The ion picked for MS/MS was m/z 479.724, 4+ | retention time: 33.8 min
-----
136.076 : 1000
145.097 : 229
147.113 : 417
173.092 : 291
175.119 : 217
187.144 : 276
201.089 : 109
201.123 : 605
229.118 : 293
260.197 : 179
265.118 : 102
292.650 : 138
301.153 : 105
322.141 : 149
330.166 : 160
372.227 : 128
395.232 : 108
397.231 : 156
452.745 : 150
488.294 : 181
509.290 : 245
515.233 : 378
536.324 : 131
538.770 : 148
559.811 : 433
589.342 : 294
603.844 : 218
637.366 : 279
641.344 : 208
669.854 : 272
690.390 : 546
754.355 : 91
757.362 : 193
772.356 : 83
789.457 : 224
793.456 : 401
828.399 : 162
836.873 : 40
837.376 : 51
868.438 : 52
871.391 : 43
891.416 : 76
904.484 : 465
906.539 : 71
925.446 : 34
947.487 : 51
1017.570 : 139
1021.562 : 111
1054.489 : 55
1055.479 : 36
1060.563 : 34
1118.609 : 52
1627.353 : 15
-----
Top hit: ATAEEMTKYHSDEYIK (confidence 0.99)
Elemental formula: C83H126N20O30S; Calculated mass: 1914.8669 Da; Matched intensity: 27%; Cleavages seen: 8 of 15; From protein: Histone deacetylase 2 (Hdac2, P70288)
Assigned peaks: 147.113: y1 +K | 260.197: y2 +I | 754.355: y6 | 891.416: y7 +H | 1054.489: y8 +Y | 772.356: y12 2+ | 515.233: y12 3+ | 836.873: y13 2+ +E | 173.092: b2 +AT | 145.097: a2 | 136.076: immonium Y | 837.376: y13 2+ isotope
Probably co-isolated: TGYTLDVTTGQRK/3 at m/z 480.59, with 322.141: b3 | 488.294: y4 | 589.342: y5 | 690.390: y6 | 789.457: y7 | 904.484: y8 | 1017.570: y9 | 1118.609: y10

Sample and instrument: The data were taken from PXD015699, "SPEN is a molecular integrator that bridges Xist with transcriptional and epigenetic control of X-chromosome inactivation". Organism: Mus musculus. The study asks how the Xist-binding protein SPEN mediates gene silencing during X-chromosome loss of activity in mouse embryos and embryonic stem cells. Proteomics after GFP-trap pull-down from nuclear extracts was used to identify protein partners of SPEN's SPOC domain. Experimental condition: material: nuclear extract; extract: GFP-trap immunoprecipitate. Digestion: trypsin. Spectra were acquired by HCD fragmentation; the instrument was Q Exactive HF-X.